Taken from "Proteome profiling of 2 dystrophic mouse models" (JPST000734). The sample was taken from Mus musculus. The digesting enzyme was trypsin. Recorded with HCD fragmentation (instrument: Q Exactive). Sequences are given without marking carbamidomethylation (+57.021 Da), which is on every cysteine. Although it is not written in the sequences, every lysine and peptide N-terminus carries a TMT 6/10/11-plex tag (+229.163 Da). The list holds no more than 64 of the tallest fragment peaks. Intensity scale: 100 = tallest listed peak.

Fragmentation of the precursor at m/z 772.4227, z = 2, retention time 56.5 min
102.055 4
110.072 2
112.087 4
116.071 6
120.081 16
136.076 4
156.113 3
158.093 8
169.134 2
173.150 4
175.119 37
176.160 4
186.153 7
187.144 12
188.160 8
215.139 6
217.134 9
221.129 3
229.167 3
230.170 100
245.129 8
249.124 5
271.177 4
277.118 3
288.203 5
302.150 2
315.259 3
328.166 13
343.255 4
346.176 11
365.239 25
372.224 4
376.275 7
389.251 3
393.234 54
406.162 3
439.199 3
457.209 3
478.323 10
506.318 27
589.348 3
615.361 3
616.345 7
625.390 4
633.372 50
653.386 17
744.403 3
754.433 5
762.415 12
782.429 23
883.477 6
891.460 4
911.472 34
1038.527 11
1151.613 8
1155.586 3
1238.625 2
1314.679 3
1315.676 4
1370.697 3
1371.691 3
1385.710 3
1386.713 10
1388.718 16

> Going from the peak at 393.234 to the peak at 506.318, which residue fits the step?
The step is 113.084; leucine or isoleucine (L/I) has residue mass 113.084 and matches it.

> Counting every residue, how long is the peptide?
The peptide has 10 residues.

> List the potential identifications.
YIFEEPFTIR (firm, 99%)

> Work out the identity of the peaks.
{"230.17": "cleaved tag", "393.23": "b1", "633.37": "y5", "175.12": "y1", "911.47": "b5", "506.32": "b2", "365.24": "a1", "782.43": "b4", "653.39": "b3", "120.08": "immonium F", "328.17": "int(PFT-H2O)", "762.42": "y6", "187.14": "int(TI-CO)", "346.18": "int(PFT)", "1038.53": "y8", "478.32": "a2", "217.13": "int(PF-CO)", "245.13": "int(PF)", "158.09": "y1-NH3", "1151.61": "y9", "616.35": "y5-NH3", "883.48": "a5", "215.14": "int(TI)", "288.20": "y2", "249.12": "int(FT)", "754.43": "a4", "102.06": "immonium E", "112.09": "immonium R-NH3", "625.39": "a3", "372.22": "y3-NH3", "136.08": "immonium Y", "271.18": "y2-NH3", "891.46": "y7", "277.12": "int(FE)", "744.40": "y6-H2O", "1155.59": "b7", "221.13": "int(FT-CO)", "389.25": "y3", "615.36": "y5-H2O", "406.16": "int(FEE)", "1238.63": "b8-H2O"}

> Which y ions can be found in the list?
y1, y2, y3, y5, y6, y7, y8 and y9.